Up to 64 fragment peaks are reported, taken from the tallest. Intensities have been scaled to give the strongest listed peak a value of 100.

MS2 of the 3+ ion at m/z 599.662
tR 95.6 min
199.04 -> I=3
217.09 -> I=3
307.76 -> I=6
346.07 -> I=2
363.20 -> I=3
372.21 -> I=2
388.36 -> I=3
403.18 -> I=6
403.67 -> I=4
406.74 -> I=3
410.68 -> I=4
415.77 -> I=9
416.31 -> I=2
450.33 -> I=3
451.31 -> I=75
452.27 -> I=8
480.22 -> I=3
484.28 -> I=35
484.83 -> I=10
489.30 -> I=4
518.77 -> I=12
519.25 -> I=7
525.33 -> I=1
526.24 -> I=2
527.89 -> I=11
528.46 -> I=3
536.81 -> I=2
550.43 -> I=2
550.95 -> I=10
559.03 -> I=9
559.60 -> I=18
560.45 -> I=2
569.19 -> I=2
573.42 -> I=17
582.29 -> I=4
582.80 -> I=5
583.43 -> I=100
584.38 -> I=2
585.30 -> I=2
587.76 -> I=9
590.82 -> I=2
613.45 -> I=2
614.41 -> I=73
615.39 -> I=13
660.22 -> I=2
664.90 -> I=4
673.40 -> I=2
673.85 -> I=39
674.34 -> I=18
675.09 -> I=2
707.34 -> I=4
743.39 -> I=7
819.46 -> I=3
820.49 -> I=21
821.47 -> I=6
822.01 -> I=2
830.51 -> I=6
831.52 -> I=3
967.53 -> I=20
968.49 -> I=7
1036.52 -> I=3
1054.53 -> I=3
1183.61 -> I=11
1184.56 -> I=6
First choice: (tmtpro)-WTDLFSEYK(tmtpro) (99%)
PTMs: a TMTpro tag on the N-terminus and a TMTpro tag on K9
Elemental formula: C73[13C]14H127N13[15N]4O23
Calculated monoisotopic mass: 1795.9642 Da
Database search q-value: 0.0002
Protein: PKS cyclase/dehydratase (KY5_6666c, A0A291QJP1)
Protein positions: 28-36
Peak annotations: 307.76 [y2^2], 372.21 [y3^2], 406.74 [y4-H2O^2], 410.68 [b4^2], 415.77 [y4^2], 451.31 [y1], 452.27 [y1 isotope], 480.22 [y5-H2O^2], 484.28 [b5^2], 489.30 [y5^2], 518.77 [b6-H2O^2], 527.89 [b6^2], 583.43 [b7-H2O^2], 614.41 [y2], 615.39 [y2 isotope], 664.90 [b8-H2O^2], 673.85 [b8^2], 707.34 [b3], 743.39 [y3], 820.49 [b4], 821.47 [b4 isotope], 830.51 [y4], 831.52 [y4 isotope], 967.53 [b5], 968.49 [b5 isotope], 1036.52 [b6-H2O], 1054.53 [b6], 1183.61 [b7], 1184.56 [b7 isotope]

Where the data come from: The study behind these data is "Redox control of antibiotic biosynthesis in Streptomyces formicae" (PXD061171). Sample source (organism): Streptomyces formicae. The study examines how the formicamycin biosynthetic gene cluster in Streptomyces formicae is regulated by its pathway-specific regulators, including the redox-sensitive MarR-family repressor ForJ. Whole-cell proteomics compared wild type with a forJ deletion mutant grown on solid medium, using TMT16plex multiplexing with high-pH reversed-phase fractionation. Conditions of this sample: material: whole-cell biomass; medium: SFM agar; time: 5 days growth. Proteins were subjected to digestion with trypsin. Run on Orbitrap Eclipse, fragmented with CID. Low-resolution MS/MS; allow 0.5 m/z on fragment masses.